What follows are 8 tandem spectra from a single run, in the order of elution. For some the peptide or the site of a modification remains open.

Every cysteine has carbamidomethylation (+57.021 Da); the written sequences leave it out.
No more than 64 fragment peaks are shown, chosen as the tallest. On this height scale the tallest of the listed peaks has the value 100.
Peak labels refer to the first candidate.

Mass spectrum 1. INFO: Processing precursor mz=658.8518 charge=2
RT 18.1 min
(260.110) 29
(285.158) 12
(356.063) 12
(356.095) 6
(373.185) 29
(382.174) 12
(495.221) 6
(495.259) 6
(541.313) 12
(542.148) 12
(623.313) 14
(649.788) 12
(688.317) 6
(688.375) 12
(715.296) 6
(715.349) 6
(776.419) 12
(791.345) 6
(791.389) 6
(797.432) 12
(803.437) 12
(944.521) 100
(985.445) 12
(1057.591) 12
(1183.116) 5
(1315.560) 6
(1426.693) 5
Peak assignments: b2 260.11; b3 373.19; b7 715.35; y7 776.42; y9 944.52; y10 1057.59
Leading candidate: MQIPASSTVNIR - 90%
PTMs: none; Precursor error: -2.1 ppm

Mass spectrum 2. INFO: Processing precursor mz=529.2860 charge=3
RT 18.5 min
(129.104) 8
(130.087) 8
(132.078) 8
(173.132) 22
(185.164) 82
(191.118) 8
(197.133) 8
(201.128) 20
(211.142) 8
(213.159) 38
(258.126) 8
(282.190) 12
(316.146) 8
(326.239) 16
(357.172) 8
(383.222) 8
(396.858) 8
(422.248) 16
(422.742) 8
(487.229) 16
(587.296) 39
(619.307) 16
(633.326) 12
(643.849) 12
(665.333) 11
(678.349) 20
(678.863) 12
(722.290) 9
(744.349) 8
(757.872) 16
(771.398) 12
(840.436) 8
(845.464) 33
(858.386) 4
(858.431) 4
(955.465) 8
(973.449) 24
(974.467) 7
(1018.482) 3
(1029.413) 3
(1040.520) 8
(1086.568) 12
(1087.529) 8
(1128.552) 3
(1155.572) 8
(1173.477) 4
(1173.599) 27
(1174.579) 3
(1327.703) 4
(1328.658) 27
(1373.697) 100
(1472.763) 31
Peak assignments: y1-NH3 130.09; a2 185.16; b2 213.16; y9²⁺ 487.23; y11²⁺ 587.30; y13-H2O²⁺ 678.35; y7 771.40; y8-H2O 840.44; y8 858.43; y9-H2O 955.47; y9 973.45; y11-H2O 1155.57; y13 1373.70; y14 1472.76
Leading candidate: LVSISLDSDSHSVVK - 90%
PTMs: none; Precursor error: +0.2 ppm

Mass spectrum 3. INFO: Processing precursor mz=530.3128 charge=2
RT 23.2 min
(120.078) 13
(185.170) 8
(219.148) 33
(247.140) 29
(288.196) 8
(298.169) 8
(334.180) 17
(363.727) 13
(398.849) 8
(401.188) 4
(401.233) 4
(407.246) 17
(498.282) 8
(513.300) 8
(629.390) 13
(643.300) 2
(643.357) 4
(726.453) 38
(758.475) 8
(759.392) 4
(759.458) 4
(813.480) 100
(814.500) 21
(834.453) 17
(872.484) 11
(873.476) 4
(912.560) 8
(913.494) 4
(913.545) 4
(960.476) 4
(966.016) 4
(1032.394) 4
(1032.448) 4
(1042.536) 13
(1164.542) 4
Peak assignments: imm(F) 120.08; a2 219.15; b2 247.14; b3 334.18; y6²⁺ 363.73; y7²⁺ 407.25; y5 629.39; y6 726.45; y7 813.48; y8 912.56
Leading candidate: FVSPLVIER - 98%
PTMs: none; Precursor error: -1.3 ppm

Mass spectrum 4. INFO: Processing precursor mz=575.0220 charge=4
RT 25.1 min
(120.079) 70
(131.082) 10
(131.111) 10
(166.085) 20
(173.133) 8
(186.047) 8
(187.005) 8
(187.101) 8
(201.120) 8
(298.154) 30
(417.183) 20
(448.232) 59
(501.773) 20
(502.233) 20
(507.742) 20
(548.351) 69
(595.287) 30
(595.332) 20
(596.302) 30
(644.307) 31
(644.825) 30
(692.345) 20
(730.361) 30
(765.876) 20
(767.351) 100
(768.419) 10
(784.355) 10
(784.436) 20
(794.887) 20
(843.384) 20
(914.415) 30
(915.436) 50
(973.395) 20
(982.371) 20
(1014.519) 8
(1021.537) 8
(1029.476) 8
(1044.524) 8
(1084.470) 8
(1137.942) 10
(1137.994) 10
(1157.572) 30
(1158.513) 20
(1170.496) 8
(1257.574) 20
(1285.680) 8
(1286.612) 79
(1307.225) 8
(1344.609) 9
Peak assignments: imm(F) 120.08; y4²⁺ 298.15; y3 448.23; b11²⁺ 692.35; b12²⁺ 765.88; y6 767.35; b14-NH3²⁺ 843.38; y7 914.42; b9 1157.57; b10 1286.61
Leading candidate: KWSLERNENEPFGDFCIR - 90%
PTMs: only the fixed ones; Precursor error: -4.6 ppm

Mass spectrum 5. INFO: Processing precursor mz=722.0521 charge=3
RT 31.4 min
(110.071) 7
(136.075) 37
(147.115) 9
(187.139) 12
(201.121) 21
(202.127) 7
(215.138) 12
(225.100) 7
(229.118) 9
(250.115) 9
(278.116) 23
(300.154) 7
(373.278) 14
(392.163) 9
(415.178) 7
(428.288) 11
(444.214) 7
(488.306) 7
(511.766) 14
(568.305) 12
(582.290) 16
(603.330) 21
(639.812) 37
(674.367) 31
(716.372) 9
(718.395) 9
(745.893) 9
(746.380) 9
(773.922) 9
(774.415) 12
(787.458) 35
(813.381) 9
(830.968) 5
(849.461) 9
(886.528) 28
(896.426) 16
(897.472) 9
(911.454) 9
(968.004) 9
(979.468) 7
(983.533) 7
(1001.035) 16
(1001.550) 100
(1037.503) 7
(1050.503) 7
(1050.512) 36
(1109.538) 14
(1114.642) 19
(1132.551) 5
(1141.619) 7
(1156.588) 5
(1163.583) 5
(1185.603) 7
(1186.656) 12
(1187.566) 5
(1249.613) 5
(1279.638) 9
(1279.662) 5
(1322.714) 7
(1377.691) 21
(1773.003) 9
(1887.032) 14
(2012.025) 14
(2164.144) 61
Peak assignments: imm(H) 110.07; imm(Y) 136.08; y1 147.12; ID-CO internal 201.12; ID-CO internal iso1 202.13; HS internal 225.10; ID internal 229.12; a2 250.12; b2 278.12; AID internal 300.15; y3 373.28; b3 392.16; y4 488.31; b10²⁺ 582.29; y5 603.33; b11²⁺ 639.81; y6 674.37; precursor-NH3³⁺ 716.37; b13²⁺ 745.89; y14²⁺ 773.92; y7 787.46; y8 886.53; b16²⁺ 896.43; b8 979.47; y9-H2O 983.53; y18²⁺ 1001.04; y9 1001.55; b9 1050.51; y10 1114.64; b10 1163.58; y12 1322.71; b12 1377.69; y16 1773.00; y17 1887.03; precursor 2164.14
Leading candidate: YNNLLHSHAIDVLADDILK - 99%
PTMs: none; Precursor error: +0.9 ppm

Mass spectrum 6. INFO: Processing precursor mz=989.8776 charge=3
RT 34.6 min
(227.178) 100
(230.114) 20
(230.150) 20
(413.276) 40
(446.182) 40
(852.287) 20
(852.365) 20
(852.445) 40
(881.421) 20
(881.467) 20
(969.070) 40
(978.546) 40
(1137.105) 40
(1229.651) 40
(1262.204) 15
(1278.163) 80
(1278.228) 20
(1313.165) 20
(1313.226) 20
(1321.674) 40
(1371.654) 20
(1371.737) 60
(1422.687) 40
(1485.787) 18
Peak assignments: b2 227.18; b4 413.28; y24³⁺ 881.47; y22²⁺ 1229.65; y23²⁺ 1278.16; y24-NH3²⁺ 1313.17; y24²⁺ 1321.67
Leading candidate: LLVSPADSVEEKLQSLDKINVGGITWR - 60%

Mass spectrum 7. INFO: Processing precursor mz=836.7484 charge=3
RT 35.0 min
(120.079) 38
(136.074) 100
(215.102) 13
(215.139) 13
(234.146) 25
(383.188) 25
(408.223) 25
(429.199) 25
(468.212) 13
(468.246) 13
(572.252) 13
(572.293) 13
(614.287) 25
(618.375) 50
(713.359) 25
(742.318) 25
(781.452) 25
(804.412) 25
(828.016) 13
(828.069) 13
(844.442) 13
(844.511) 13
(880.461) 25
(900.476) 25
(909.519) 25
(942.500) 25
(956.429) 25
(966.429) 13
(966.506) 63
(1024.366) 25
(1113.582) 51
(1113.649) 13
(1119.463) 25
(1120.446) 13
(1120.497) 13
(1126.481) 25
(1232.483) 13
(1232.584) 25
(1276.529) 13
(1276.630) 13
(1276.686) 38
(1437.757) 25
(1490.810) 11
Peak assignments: imm(F) 120.08; imm(Y) 136.07; b2 215.10; y2 234.15; y6 618.38; b7 713.36; y7 781.45; y8 909.52; b10 956.43; y9 966.51; y10 1113.58; b12 1232.58
Leading candidate: VDQAGELGADYIYFGQYTVLASK - 90%
PTMs: none; Precursor error: +0.5 ppm

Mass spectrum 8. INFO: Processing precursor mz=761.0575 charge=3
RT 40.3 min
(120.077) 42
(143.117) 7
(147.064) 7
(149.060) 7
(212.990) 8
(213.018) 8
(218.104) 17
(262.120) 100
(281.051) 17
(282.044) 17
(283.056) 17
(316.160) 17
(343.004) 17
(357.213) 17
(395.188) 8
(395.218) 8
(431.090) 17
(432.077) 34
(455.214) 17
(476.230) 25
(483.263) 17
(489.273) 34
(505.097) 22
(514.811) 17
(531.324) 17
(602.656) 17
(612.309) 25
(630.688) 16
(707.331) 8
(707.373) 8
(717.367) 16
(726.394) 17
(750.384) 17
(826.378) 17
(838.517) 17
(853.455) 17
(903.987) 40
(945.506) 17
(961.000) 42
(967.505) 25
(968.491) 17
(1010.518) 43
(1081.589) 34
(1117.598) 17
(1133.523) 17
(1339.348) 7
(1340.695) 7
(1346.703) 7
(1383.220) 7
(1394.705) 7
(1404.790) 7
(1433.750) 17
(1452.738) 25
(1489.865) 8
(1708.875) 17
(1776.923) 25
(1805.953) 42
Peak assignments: b2 262.12; y8-NH3²⁺ 476.23; y4 489.27; y12-H2O²⁺ 717.37; y12²⁺ 726.39; y7 853.46; y17²⁺ 961.00; y8 968.49; y18²⁺ 1010.52; y9 1081.59; y12-H2O 1433.75; y15 1708.88; y16 1805.95
Leading candidate: FNVDPSAVQEILDNLHNSLR - 90%
PTMs: none; Precursor error: +0.4 ppm

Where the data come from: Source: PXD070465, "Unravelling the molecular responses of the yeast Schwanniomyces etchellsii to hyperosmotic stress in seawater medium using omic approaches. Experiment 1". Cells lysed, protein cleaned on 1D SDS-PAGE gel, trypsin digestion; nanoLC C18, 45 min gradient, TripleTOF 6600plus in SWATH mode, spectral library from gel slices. Recorded for this sample: organism: Schwanniomyces etchellsii; strain: CECT 11406; material: yeast cells. Peptides were generated by digestion with trypsin. The mass spectrometer used for acquisition was TripleTOF 6600+.